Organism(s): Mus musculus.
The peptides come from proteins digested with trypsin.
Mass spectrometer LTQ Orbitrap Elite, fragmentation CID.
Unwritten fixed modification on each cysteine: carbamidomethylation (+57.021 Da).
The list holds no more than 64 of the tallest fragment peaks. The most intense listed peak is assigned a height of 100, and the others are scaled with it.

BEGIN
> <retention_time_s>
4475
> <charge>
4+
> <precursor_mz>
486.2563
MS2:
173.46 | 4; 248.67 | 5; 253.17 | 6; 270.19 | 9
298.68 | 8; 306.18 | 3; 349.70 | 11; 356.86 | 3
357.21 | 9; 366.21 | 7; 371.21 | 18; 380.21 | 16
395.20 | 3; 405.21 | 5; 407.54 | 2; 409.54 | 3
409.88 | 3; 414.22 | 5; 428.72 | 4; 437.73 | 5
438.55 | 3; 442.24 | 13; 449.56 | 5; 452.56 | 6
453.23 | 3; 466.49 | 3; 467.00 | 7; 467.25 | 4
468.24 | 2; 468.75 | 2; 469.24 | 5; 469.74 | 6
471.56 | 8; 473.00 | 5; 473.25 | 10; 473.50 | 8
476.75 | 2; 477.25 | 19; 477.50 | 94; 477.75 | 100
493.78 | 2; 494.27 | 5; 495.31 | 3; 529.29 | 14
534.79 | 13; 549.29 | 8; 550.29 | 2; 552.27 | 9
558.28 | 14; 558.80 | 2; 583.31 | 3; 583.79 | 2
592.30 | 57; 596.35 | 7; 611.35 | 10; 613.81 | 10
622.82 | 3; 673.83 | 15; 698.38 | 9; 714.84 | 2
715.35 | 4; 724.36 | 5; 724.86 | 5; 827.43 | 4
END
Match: LRPQTYDLQESN[Deamidated]VHLK (strong)
Molecular formula: C85H136N24O28
Precursor error: +0.3 ppm
Matched intensity: 46%
Bonds covered: 10 of 15
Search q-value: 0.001
Protein: Septin-8 (Septin8, Q8CHH9)
Marked peaks: 248.67 y4++, 611.35 y5+ +N[Deamidated], 306.18 y5++, 698.38 y6+ +S, 349.70 y6++, 827.43 y7+ +E, 414.22 y7++, 534.79 y9++ +LQ, 356.86 y9+++, 592.30 y10++ +D, 395.20 y10+++, 673.83 y11++ +Y, 449.56 y11+++, 724.36 y12++ +T, 558.28 y14+++ +PQ, 270.19 b2+ +LR, 495.31 b4+ +PQ, 596.35 b5+ +T, 298.68 b5++, 380.21 b6++ +Y, 437.73 b7++ +D, 494.27 b8++ +L, 622.82 b10++ +QE, 405.21 y7-H2O++, 469.24 y8-H2O++, 469.74 y8-NH3++, 583.79 y10-NH3++, 253.17 b2-NH3+, 371.21 b6-H2O++, 428.72 b7-H2O++, 549.29 b9-H2O++, 613.81 b10-H2O++, 714.84 b12-H2O++, 715.35 b12-H2O++ M+1, 724.86 y12++ M+1